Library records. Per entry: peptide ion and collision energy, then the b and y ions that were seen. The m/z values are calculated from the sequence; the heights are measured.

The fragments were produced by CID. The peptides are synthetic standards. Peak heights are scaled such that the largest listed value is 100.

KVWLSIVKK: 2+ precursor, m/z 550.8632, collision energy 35
1) 228.171 | 10 "b2"
2) 244.184 | 17 "y4++"
3) 264.171 | 1 "b4++"
4) 275.208 | 8 "y2"
5) 344.242 | 1 "y6++"
6) 364.229 | 1 "b6++"
7) 374.276 | 6 "y3"
8) 414.250 | 6 "b3"
9) 437.281 | 6 "y7++"
10) 477.810 | 2 "b8++"
11) 486.816 | 38 "y8++"
12) 527.334 | 17 "b4"
13) 574.392 | 23 "y5"
14) 614.366 | 3 "b5"
15) 687.476 | 20 "y6"
16) 727.450 | 16 "b6"
17) 826.519 | 32 "b7"
18) 873.556 | 100 "y7"
19) 954.614 | 36 "b8"
20) 972.624 | 57 "y8"

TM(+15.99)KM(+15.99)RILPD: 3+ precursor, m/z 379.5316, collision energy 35
1) 134.045 | 2 "y1"
2) 189.096 | 1 "b3++"
3) 231.098 | 24 "y2"
4) 249.090 | 2 "b2"
5) 307.187 | 1 "y5++"
6) 340.665 | 1 "b5++"
7) 344.182 | 2 "y3"
8) 397.207 | 3 "b6++"
9) 444.752 | 9 "y7++"
10) 453.749 | 100 "b7++"
11) 502.275 | 16 "b8++"
12) 518.270 | 2 "y8++"
13) 524.221 | 1 "b4"
14) 613.367 | 1 "y5"
15) 680.322 | 1 "b5"
16) 760.402 | 1 "y6"
17) 793.406 | 1 "b6"
18) 906.490 | 1 "b7"

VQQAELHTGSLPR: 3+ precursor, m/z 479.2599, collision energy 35
1) 136.589 | 1 "y2++"
2) 175.119 | 1 "y1"
3) 228.134 | 27 "b2"
4) 236.648 | 1 "y4++"
5) 265.158 | 1 "y5++"
6) 272.172 | 2 "y2"
7) 315.682 | 1 "y6++"
8) 356.193 | 7 "b3"
9) 384.212 | 5 "y7++"
10) 385.256 | 2 "y3"
11) 403.711 | 3 "b7++"
12) 427.230 | 2 "b4"
13) 440.754 | 36 "y8++"
14) 454.235 | 2 "b8++"
15) 472.288 | 1 "y4"
16) 482.746 | 1 "b9++"
17) 526.262 | 1 "b10++"
18) 529.309 | 4 "y5"
19) 556.273 | 4 "b5"
20) 582.804 | 1 "b11++"
21) 604.823 | 100 "y11++"
22) 630.357 | 7 "y6"
23) 631.330 | 3 "b12++"
24) 668.852 | 16 "y12++"
25) 669.357 | 16 "b6"
26) 767.416 | 1 "y7"
27) 806.416 | 1 "b7"
28) 880.500 | 1 "y8"
29) 907.463 | 1 "b8"
30) 964.485 | 1 "b9"
31) 1009.543 | 1 "y9"
32) 1051.517 | 1 "b10"
33) 1080.580 | 1 "y10"
34) 1208.638 | 1 "y11"

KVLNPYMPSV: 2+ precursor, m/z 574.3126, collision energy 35
1) 205.118 | 3 "y2"
2) 228.171 | 1 "b2"
3) 302.171 | 58 "y3"
4) 341.255 | 4 "b3"
5) 358.211 | 1 "b6++"
6) 423.731 | 1 "b7++"
7) 433.212 | 7 "y4"
8) 455.298 | 15 "b4"
9) 472.257 | 7 "b8++"
10) 515.773 | 19 "b9++"
11) 552.350 | 3 "b5"
12) 596.275 | 1 "y5"
13) 693.328 | 24 "y6"
14) 715.414 | 7 "b6"
15) 807.371 | 5 "y7"
16) 846.454 | 100 "b7"
17) 920.455 | 1 "y8"
18) 943.507 | 1 "b8"
19) 1019.523 | 1 "y9"
20) 1030.539 | 4 "b9"

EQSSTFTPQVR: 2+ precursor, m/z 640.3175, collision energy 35
1) 258.108 | 3 "b2"
2) 274.187 | 2 "y2"
3) 345.140 | 1 "b3"
4) 374.211 | 1 "y6++"
5) 402.246 | 1 "y3"
6) 424.735 | 1 "y7++"
7) 432.173 | 1 "b4"
8) 468.251 | 1 "y8++"
9) 499.299 | 100 "y4"
10) 511.767 | 1 "y9++"
11) 533.220 | 2 "b5"
12) 575.796 | 1 "y10++"
13) 600.346 | 59 "y5"
14) 680.289 | 4 "b6"
15) 747.415 | 42 "y6"
16) 781.336 | 8 "b7"
17) 848.462 | 16 "y7"
18) 878.389 | 1 "b8"
19) 935.495 | 8 "y8"
20) 1006.448 | 1 "b9"
21) 1022.527 | 18 "y9"
22) 1105.516 | 2 "b10"
23) 1150.585 | 1 "y10"

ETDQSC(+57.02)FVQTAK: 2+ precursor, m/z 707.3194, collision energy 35
1) 218.150 | 6 "y2"
2) 231.098 | 1 "b2"
3) 319.198 | 46 "y3"
4) 346.124 | 2 "b3"
5) 347.200 | 1 "y6++"
6) 427.215 | 1 "y7++"
7) 447.256 | 100 "y4"
8) 470.731 | 1 "y8++"
9) 474.183 | 8 "b4"
10) 534.761 | 7 "y9++"
11) 546.325 | 56 "y5"
12) 561.215 | 7 "b5"
13) 592.274 | 32 "y10++"
14) 642.798 | 5 "y11++"
15) 693.393 | 54 "y6"
16) 721.246 | 2 "b6"
17) 853.424 | 70 "y7"
18) 868.314 | 8 "b7"
19) 940.456 | 94 "y8"
20) 967.383 | 22 "b8"
21) 1068.514 | 10 "y9"
22) 1095.441 | 15 "b9"
23) 1183.541 | 12 "y10"
24) 1196.489 | 7 "b10"
25) 1267.526 | 6 "b11"

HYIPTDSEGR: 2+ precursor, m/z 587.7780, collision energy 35
1) 175.119 | 1 "y1"
2) 232.140 | 3 "y2"
3) 282.125 | 1 "y5++"
4) 301.130 | 41 "b2"
5) 306.661 | 1 "b5++"
6) 361.183 | 1 "y3"
7) 364.174 | 1 "b6++"
8) 381.175 | 2 "y7++"
9) 414.214 | 25 "b3"
10) 437.717 | 1 "y8++"
11) 448.215 | 12 "y4"
12) 472.211 | 1 "b8++"
13) 500.722 | 1 "b9++"
14) 511.266 | 1 "b4"
15) 519.249 | 1 "y9++"
16) 563.242 | 1 "y5"
17) 612.314 | 1 "b5"
18) 664.290 | 2 "y6"
19) 727.341 | 8 "b6"
20) 761.342 | 100 "y7"
21) 814.373 | 1 "b7"
22) 874.427 | 60 "y8"
23) 943.416 | 4 "b8"
24) 1000.437 | 1 "b9"
25) 1037.490 | 16 "y9"

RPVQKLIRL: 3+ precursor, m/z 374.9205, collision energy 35
1) 132.102 | 2 "y1"
2) 201.147 | 1 "y3++"
3) 241.148 | 5 "b4++"
4) 254.161 | 22 "b2"
5) 257.689 | 27 "y4++"
6) 288.203 | 15 "y2"
7) 305.195 | 2 "b5++"
8) 321.737 | 12 "y5++"
9) 353.230 | 100 "b3"
10) 361.737 | 39 "b6++"
11) 385.766 | 1 "y6++"
12) 401.287 | 86 "y3"
13) 418.279 | 3 "b7++"
14) 435.300 | 6 "y7++"
15) 481.288 | 46 "b4"
16) 483.827 | 6 "y8++"
17) 496.330 | 3 "b8++"
18) 514.371 | 87 "y4"
19) 609.383 | 25 "b5"
20) 642.466 | 23 "y5"
21) 722.467 | 1 "b6"
22) 770.525 | 1 "y6"
23) 835.551 | 1 "b7"

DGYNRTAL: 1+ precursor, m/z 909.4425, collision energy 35
1) 304.187 | 1 "y3"
2) 336.119 | 1 "b3"
3) 450.162 | 1 "b4"
4) 460.288 | 1 "y4"
5) 574.331 | 1 "y5"
6) 606.263 | 3 "b5"
7) 707.311 | 1 "b6"
8) 737.394 | 1 "y6"
9) 778.348 | 2 "b7"
10) 794.416 | 100 "y7"

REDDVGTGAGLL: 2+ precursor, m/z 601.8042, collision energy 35
1) 245.186 | 3 "y2"
2) 286.151 | 1 "b2"
3) 302.207 | 4 "y3"
4) 373.245 | 2 "y4"
5) 387.175 | 1 "b7++"
6) 401.178 | 1 "b3"
7) 415.686 | 1 "b8++"
8) 430.266 | 7 "y5"
9) 451.204 | 4 "b9++"
10) 479.715 | 25 "b10++"
11) 516.205 | 5 "b4"
12) 531.314 | 4 "y6"
13) 536.257 | 100 "b11++"
14) 588.335 | 13 "y7"
15) 615.273 | 22 "b5"
16) 672.295 | 6 "b6"
17) 687.404 | 3 "y8"
18) 773.342 | 15 "b7"
19) 802.430 | 1 "y9"
20) 830.364 | 5 "b8"
21) 901.401 | 16 "b9"
22) 917.457 | 1 "y10"
23) 958.422 | 39 "b10"
24) 1046.500 | 1 "y11"
25) 1071.506 | 6 "b11"

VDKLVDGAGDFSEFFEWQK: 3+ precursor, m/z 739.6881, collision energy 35
1) 215.103 | 1 "b2"
2) 231.129 | 1 "y3++"
3) 275.171 | 7 "y2"
4) 278.179 | 1 "b5++"
5) 343.198 | 6 "b3"
6) 364.203 | 3 "b7++"
7) 369.184 | 5 "y5++"
8) 399.721 | 3 "b8++"
9) 428.232 | 3 "b9++"
10) 442.719 | 13 "y6++"
11) 456.282 | 8 "b4"
12) 461.251 | 65 "y3"
13) 485.746 | 8 "b10++"
14) 507.240 | 4 "y7++"
15) 550.756 | 14 "y8++"
16) 555.350 | 27 "b5"
17) 559.280 | 15 "b11++"
18) 590.293 | 76 "y4"
19) 602.796 | 23 "b12++"
20) 624.290 | 20 "y9++"
21) 667.317 | 61 "b13++"
22) 670.377 | 24 "b6"
23) 681.804 | 8 "y10++"
24) 710.314 | 26 "y11++"
25) 727.398 | 44 "b7"
26) 745.833 | 2 "y12++"
27) 774.344 | 18 "y13++"
28) 798.436 | 27 "b8"
29) 814.386 | 43 "b15++"
30) 831.857 | 23 "y14++"
31) 855.457 | 10 "b9"
32) 878.907 | 35 "b16++"
33) 881.391 | 8 "y15++"
34) 884.430 | 100 "y6"
35) 937.933 | 7 "y16++"
36) 970.484 | 25 "b10"
37) 971.947 | 28 "b17++"
38) 1013.473 | 39 "y7"
39) 1035.976 | 91 "b18++"
40) 1059.494 | 3 "y18++"
41) 1100.505 | 45 "y8"
42) 1117.552 | 18 "b11"
43) 1204.584 | 11 "b12"
44) 1247.573 | 8 "y9"
45) 1333.627 | 12 "b13"
46) 1362.600 | 1 "y10"
47) 1419.622 | 2 "y11"
48) 1480.695 | 1 "b14"
49) 1627.764 | 1 "b15"
50) 1756.807 | 1 "b16"
51) 1942.886 | 1 "b17"

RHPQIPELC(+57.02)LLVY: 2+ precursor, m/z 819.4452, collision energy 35
1) 281.150 | 1 "y2"
2) 294.167 | 1 "b2"
3) 365.211 | 1 "b6++"
4) 391.220 | 1 "b3"
5) 394.234 | 1 "y3"
6) 429.733 | 1 "b7++"
7) 486.275 | 2 "b8++"
8) 507.318 | 1 "y4"
9) 519.279 | 1 "b4"
10) 566.290 | 8 "b9++"
11) 622.832 | 28 "b10++"
12) 632.363 | 14 "b5"
13) 667.348 | 1 "y5"
14) 679.374 | 73 "b11++"
15) 728.908 | 100 "b12++"
16) 729.415 | 100 "b6"
17) 741.395 | 1 "y12++"
18) 780.432 | 1 "y6"
19) 858.458 | 1 "b7"
20) 909.475 | 1 "y7"
21) 971.542 | 3 "b8"
22) 1006.528 | 7 "y8"
23) 1119.612 | 1 "y9"
24) 1131.573 | 2 "b9"
25) 1244.657 | 3 "b10"
26) 1247.670 | 1 "y10"
27) 1344.723 | 2 "y11"
28) 1357.741 | 2 "b11"
29) 1456.809 | 1 "b12"
30) 1481.782 | 1 "y12"

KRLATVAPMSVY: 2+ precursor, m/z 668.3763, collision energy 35
1) 281.150 | 2 "y2"
2) 285.203 | 1 "b2"
3) 335.224 | 1 "b6++"
4) 368.182 | 2 "y3"
5) 370.742 | 1 "b7++"
6) 398.287 | 1 "b3"
7) 419.269 | 1 "b8++"
8) 469.325 | 5 "b4"
9) 484.789 | 8 "b9++"
10) 499.222 | 1 "y4"
11) 528.305 | 15 "b10++"
12) 570.372 | 3 "b5"
13) 577.839 | 100 "b11++"
14) 596.275 | 25 "y5"
15) 604.329 | 1 "y11++"
16) 740.478 | 40 "b7"
17) 766.380 | 1 "y7"
18) 837.531 | 2 "b8"
19) 867.428 | 1 "y8"
20) 938.465 | 1 "y9"
21) 968.571 | 7 "b9"
22) 1051.549 | 1 "y10"
23) 1055.603 | 3 "b10"
24) 1154.671 | 3 "b11"
25) 1207.650 | 1 "y11"